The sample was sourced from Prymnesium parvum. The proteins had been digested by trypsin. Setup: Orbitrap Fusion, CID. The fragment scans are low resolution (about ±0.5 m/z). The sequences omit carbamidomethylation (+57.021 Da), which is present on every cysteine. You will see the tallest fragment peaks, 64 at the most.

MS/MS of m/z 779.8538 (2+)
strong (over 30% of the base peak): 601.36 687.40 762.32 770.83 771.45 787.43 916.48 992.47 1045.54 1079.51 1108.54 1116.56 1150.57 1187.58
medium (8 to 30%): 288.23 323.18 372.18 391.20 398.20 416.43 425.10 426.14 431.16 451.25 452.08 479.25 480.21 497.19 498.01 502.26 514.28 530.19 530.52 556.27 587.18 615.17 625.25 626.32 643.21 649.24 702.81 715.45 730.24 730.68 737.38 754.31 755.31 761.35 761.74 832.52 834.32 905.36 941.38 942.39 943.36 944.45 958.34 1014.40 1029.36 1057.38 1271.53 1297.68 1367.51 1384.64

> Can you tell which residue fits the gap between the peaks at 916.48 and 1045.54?
The separation is 129.06, consistent with glutamate (E) at residue mass 129.04.

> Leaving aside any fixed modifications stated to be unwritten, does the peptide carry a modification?
No, there is none to report.

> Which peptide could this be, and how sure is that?
ANGEAAEEGEANQLR 0.99

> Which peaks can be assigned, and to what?
y7 = 787.43; y8 = 916.48; y9 = 1045.54; prec-H2O²⁺ = 770.83; y5 = 601.36; y10 = 1116.56; y11 = 1187.58; y13²⁺ = 687.40; b14 = 1384.64; b8-NH3 = 755.31; y2 = 288.23; b6-NH3 = 497.19; y4 = 530.19; b8-H2O = 754.31; y3 = 416.43; b7 = 643.21; b10 = 958.34; b5-NH3 = 426.14; b13 = 1271.53; b7-NH3 = 626.32; b4 = 372.18; b7-H2O = 625.25; b6 = 514.28; b10-NH3 = 941.38; b11 = 1029.36; b14-NH3 = 1367.51; y3-H2O = 398.20

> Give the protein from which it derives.
Uncharacterized protein (AB1Y20_018625, A0AB34JNS2), residues 218 to 232.